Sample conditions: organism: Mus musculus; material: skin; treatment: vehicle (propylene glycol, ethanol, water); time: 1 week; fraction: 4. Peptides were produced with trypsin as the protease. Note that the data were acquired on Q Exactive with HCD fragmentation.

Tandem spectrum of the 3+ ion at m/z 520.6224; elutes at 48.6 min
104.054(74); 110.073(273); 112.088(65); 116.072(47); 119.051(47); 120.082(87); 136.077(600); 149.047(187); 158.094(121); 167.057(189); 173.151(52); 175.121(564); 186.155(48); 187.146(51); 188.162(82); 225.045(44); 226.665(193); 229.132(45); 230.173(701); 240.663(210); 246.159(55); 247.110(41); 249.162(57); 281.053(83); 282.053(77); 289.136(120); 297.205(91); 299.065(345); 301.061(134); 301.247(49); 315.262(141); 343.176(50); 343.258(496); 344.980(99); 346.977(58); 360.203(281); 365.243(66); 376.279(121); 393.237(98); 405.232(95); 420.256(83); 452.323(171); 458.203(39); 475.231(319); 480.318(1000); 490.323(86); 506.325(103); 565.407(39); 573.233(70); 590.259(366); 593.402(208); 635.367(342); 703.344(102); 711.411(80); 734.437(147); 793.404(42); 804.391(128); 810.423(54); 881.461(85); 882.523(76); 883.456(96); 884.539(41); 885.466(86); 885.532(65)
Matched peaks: 175.121 (y1 +R) | 246.159 (y2 +A) | 360.203 (y3 +N) | 475.231 (y4 +D) | 590.259 (y5 +N(deam)) | 703.344 (y6 +L) | 804.391 (y7 +T) | 343.258 (b1 +(tmt)-I) | 480.318 (b2 +H) | 240.663 (b2^2) | 593.402 (b3 +L) | 297.205 (b3^2) | 158.094 (y1-17) | 229.132 (y2-17) | 343.176 (y3-17) | 458.203 (y4-17) | 573.233 (y5-17) | 420.256 (b5-18^2) | 315.262 (a1) | 452.323 (a2) | 565.407 (a3) | 110.073 (imm. H) | 112.088 (imm. R-17) | 136.077 (imm. Y) | 230.173 (tag ion)
Sequences that fit:
  (tmt)-IHLYTLN(deam)DNAR: 0.99
Molecular formula: C66[13C]4H111N18[15N]O21 | Mass error: +9.4 ppm | Explained intensity: 62% | Protein: Fibronectin (Fn1, P11276) | Residues whose order the peaks leave open: none